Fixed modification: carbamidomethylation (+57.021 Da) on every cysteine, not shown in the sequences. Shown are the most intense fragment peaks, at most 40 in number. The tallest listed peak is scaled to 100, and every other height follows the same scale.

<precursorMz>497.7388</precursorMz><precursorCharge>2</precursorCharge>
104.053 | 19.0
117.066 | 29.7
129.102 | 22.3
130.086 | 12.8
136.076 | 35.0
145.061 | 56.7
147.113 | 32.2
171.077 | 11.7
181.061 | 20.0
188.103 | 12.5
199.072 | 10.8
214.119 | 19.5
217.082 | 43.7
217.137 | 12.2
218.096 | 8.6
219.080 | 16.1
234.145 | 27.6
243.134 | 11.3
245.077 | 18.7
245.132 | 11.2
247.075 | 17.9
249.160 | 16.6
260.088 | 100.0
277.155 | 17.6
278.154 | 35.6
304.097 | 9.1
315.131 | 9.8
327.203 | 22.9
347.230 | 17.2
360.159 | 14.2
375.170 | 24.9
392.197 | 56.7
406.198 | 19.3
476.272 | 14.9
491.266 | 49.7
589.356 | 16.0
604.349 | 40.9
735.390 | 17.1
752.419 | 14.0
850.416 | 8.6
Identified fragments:
260.09  b3
145.06  b2
392.20  y3
491.27  y4
604.35  y5
278.15  y2
147.11  y1
117.07  a2
375.17  y3-NH3
327.20  int LVN
129.10  y1-H2O
214.12  int VN
104.05  Imm-M
247.08  int DM
735.39  y6
219.08  int DM-CO
360.16  int DML
130.09  y1-NH3
217.14  int ML-CO
245.13  int ML
304.10  int GDM
850.42  y7
Top hit: SGDMLVNMK (0.99)
Precursor error: +0.7 ppm
Intensity explained: 66%
Bond coverage: 7 of 8
Protein: Lipoprotein (HMPREF0397_0888, D5RCF3)
Organism: Fusobacterium nucleatum
Observed mass: 993.463 Da
Order not fixed by the main ion series: S1-G2

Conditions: Species sampled: Fusobacterium nucleatum subsp. nucleatum ATCC 23726. Protease used: trypsin. The spectra come from Orbitrap Fusion, and fragmentation was by HCD.